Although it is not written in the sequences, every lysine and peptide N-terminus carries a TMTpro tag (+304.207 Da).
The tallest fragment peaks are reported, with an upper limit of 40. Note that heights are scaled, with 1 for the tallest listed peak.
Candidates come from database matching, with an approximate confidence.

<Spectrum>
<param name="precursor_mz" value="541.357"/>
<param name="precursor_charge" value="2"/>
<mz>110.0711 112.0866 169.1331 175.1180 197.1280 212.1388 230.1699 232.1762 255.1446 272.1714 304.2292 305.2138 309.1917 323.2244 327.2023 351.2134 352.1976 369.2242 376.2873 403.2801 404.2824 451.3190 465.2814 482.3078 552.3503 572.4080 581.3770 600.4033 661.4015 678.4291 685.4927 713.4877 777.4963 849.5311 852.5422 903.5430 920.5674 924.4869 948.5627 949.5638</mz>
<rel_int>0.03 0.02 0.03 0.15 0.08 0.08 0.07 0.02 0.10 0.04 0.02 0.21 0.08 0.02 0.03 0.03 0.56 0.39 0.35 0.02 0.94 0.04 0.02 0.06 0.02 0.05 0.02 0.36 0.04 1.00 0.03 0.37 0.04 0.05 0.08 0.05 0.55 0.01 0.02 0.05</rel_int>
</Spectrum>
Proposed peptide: VPVIPPR 99%
PTMs: only the fixed ones; Formula: C45[13C]7H89N11[15N]2O11; Intensity explained: 79%; Backbone bonds with an ion: 6 of 6; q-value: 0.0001; Protein match: Prolargin (Prelp, Q9JK53); Protein positions: 93-99; Taxon: Mus musculus; Observed mass: 1080.699 Da
Fragment matches: immonium R-NH3 = 112.09, int PV-CO = 169.13, y1 = 175.12, int PV = 197.13, y2-NH3 = 255.14, y2 = 272.17, whole tag = 305.21, y3-H2O = 351.21, y3-NH3 = 352.20, y3 = 369.22, a1 = 376.29, b1 = 404.28, y4-NH3 = 465.28, y4 = 482.31, a3 = 572.41, y5 = 581.38, b3 = 600.40, y6-NH3 = 661.40, y6 = 678.43, a4 = 685.49, b4 = 713.49

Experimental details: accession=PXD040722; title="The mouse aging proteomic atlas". Derived from Mus musculus. Sample details: strain: C57BL/6J; genotype: wild type; mixed in run: ages 6, 15, 24 and 30 months. Protein digestion was performed with trypsin. MS/MS acquired on Orbitrap Fusion Lumos.